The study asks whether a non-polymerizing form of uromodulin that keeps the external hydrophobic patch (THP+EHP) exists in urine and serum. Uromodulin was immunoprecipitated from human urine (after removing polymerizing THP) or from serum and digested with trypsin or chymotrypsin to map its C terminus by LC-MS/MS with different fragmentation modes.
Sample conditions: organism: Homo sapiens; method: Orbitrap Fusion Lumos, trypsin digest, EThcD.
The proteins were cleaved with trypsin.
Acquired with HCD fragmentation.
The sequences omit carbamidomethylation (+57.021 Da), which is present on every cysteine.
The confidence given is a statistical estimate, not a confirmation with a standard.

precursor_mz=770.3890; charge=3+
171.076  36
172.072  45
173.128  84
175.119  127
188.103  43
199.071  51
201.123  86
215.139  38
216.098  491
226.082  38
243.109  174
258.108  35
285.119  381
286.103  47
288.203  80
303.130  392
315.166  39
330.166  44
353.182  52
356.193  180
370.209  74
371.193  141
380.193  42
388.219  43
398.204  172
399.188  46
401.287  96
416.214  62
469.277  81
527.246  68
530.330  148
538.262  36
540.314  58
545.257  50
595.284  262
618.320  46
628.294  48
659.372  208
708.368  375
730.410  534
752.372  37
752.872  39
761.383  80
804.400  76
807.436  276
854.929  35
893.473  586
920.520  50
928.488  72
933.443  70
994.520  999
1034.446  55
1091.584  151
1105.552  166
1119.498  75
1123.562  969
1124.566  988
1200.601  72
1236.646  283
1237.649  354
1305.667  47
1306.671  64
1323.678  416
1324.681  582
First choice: NQLLASM(+15.99)TDEVGNLVLGNNYK [99%]
Mods: oxidation on M7
Share of listed intensity explained: 15%
Bond coverage: 11 of 20
Observed mass: 2308.145 Da
Labelled peaks: 226.082 -> b(2)-NH3; 243.109 -> b(2); 356.193 -> b(3); 469.277 -> b(4); 538.262 -> y(4); 540.314 -> b(5); 595.284 -> y(5); 708.368 -> y(6); 807.436 -> y(7); 920.520 -> y(8); 1091.584 -> y(10); 1119.498 -> b(10)
Probably mixed in: TNSLETYAEEIIR, charge 2, m/z 769.89; its peaks: 175.119 -> y(1); 216.098 -> b(2); 288.203 -> y(2); 303.130 -> b(3); 401.287 -> y(3); 416.214 -> b(4); 530.330 -> y(4); 545.257 -> b(5); 659.372 -> y(5); 730.410 -> y(6); 893.473 -> y(7); 994.520 -> y(8); 1123.562 -> y(9); 1236.646 -> y(10); 1323.678 -> y(11)